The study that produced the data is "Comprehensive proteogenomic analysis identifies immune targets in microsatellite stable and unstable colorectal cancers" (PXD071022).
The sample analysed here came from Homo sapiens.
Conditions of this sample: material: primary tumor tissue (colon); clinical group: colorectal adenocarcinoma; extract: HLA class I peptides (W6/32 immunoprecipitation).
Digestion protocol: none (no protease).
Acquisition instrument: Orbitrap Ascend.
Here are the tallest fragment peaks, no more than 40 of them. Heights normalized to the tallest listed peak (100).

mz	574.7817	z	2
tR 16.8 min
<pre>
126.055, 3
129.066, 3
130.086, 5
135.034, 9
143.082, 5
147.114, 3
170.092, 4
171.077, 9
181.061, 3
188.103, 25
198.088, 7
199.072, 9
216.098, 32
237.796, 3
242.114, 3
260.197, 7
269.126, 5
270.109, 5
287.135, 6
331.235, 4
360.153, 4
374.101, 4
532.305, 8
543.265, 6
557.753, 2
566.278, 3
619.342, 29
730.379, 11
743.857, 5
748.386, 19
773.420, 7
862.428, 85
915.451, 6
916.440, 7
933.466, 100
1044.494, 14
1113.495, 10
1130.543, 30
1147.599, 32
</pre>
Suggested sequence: NTANESSNALK
Match confidence: 99%
PTMs: none
Elemental formula: C45H77N15O20
Theoretical neutral mass: 1147.5469 Da
Error: +1.7 ppm
Intensity explained: 71%
Source protein: Transcription initiation factor TFIID subunit 9 (TAF9, Q16594)
Residues: 235-245
Organism: Homo sapiens
Measured neutral mass: 1147.549 Da
Order not fixed by the main ion series: N1-T2, S7-N8
Marked peaks:
147.114: y1
260.197: y2
331.235: y3
532.305: y5
619.342: y6
748.386: y7
862.428: y8
933.466: y9
216.098: b2
287.135: b3
130.086: y1-NH3
730.379: y7-H2O
915.451: y9-H2O
916.440: y9-NH3
198.088: b2-H2O
199.072: b2-NH3
269.126: b3-H2O
270.109: b3-NH3
188.103: a2
360.153: internal SSNA